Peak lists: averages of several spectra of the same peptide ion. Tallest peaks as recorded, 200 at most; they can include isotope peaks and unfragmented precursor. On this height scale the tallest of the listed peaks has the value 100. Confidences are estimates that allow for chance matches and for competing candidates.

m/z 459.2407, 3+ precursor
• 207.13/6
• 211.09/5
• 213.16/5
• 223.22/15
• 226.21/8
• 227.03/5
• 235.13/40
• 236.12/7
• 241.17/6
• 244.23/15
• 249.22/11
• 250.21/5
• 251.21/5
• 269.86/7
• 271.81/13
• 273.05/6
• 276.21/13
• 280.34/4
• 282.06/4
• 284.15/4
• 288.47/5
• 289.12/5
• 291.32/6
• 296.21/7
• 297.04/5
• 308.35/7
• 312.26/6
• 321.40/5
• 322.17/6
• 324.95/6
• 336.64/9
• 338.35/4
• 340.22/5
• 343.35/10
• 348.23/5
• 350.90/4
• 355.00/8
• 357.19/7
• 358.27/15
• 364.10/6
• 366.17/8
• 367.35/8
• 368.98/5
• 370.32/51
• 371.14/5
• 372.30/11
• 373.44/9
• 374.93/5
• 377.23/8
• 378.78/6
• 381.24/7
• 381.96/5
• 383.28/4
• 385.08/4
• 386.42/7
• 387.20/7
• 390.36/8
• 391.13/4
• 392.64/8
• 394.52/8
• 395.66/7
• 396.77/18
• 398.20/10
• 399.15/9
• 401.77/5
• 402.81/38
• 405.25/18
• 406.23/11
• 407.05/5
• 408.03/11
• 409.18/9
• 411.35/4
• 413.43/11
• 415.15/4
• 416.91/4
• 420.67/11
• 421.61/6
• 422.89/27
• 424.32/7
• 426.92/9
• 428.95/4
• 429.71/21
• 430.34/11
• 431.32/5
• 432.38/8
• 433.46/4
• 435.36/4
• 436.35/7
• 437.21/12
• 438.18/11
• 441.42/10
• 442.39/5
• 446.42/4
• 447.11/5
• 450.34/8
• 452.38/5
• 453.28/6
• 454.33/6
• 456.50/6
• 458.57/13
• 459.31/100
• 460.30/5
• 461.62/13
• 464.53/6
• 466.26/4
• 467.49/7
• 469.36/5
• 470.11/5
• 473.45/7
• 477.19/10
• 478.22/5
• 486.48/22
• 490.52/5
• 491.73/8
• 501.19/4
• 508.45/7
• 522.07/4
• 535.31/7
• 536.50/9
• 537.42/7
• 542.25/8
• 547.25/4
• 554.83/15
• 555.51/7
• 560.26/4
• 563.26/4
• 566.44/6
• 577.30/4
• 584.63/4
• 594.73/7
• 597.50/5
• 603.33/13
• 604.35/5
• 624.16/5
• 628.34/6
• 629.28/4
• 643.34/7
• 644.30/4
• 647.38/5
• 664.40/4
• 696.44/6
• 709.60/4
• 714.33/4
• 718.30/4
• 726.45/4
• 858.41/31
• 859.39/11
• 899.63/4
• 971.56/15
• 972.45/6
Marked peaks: y2 +TR = 276.21, y4 +HE = 542.25, y5 +T = 643.34, y6 +A = 714.33, y8 +GS = 858.41, y8²⁺ = 429.71, y10²⁺ +HI = 554.83, y10³⁺ = 370.32, y11²⁺ +P = 603.33, y11³⁺ = 402.81, b8²⁺ = 367.35, y3 or b4 = 405.25, y9²⁺ or b10²⁺ = 486.48, y9 or b10 = 971.56, y8 13C = 859.39
Shortlist:
1. AVPHIGSATHETR 0.99
Modified residues: none
Formula: C58H94N20O19
Calculated mass: 1374.7004 Da
Backbone bonds with an ion: 7 of 12
Source protein: Glyoxylate/hydroxypyruvate reductase B (ghrB, P37666)
Organism: Escherichia coli
Order not shown by the fragments: A1-V2, H4-I5, G6-S7, H10-E11, T12-R13

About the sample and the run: The sample derives from Escherichia coli. Precursor fragmentation: HCD. Low-resolution MS/MS; allow 0.5 m/z on fragment masses.